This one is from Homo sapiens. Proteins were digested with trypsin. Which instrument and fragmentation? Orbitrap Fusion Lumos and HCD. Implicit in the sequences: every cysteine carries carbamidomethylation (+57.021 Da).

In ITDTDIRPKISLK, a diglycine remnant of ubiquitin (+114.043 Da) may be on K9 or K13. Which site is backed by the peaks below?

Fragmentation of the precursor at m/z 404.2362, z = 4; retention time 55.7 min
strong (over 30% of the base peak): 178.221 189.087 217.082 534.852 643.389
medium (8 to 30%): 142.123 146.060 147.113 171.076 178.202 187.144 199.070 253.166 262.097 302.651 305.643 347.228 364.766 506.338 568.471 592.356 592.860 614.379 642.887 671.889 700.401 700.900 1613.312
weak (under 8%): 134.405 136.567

Looking at y1 at 147.113 and y3 at 347.228, the match is with K9, not with K13. site: K9 | peptide: ITDTDIRPK(+114.04)ISLK.

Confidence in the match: 0.99
Fragment matches:
y1 147.113
a2 187.144
y3 347.228
y8++ 534.852
y9++ 592.356
y9++ iso1 592.860
y10++ 642.887
y10++ iso1 643.389
y11++ 700.401
y11++ iso1 700.900